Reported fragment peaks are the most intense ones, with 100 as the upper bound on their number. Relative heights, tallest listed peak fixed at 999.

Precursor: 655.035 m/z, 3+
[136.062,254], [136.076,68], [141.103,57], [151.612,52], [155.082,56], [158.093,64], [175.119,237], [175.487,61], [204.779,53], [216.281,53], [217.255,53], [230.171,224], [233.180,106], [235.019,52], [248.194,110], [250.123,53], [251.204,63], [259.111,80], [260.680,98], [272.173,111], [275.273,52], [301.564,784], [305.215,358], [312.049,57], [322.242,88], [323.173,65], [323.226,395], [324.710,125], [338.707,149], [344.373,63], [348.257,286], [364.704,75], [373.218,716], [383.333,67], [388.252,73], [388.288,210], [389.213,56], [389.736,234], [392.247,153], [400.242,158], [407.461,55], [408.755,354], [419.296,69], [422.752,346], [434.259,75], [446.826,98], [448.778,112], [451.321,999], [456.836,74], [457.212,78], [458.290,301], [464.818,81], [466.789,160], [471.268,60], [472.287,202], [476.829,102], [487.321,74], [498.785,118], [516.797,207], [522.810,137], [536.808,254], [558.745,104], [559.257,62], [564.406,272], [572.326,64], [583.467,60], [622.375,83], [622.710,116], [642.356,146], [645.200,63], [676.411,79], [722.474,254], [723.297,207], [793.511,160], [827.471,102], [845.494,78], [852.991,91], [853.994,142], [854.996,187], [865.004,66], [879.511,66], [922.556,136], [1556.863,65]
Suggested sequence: (tmtpro)-RSQS(ph)VVEAGTLK(tmtpro)
Assignment confidence: 0.99
Other possibilities: n/a
Calculated mass: 1962.0796 Da
Intensity explained: 34%
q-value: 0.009
From protein: Clavesin-1 (Clvs1, Q9D4C9)
Organism: Mus musculus
Observed mass: 1962.083 Da
Interpreted peaks:
- 451.321: y1
- 373.218: b4-H3PO4^2
- 305.215: intact tag
- 422.752: b5-H3PO4^2
- 564.406: y2
- 536.808: b7-H3PO4^2
- 722.474: y4
- 472.287: b6-H3PO4^2
- 793.511: y5
- 338.707: b3^2
- 922.556: y6
- 622.710: parent-H3PO4^3 13C
- 622.375: parent-H3PO4^3
- 676.411: b3
- 388.252: y5-H2O^2
- 572.326: b8-H3PO4^2

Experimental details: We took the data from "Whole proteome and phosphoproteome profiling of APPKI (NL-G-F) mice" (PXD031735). The sample is from Mus musculus. The sample: material: brain. Protein cleavage by trypsin. The instrument was Q Exactive HF, and the fragmentation method was HCD.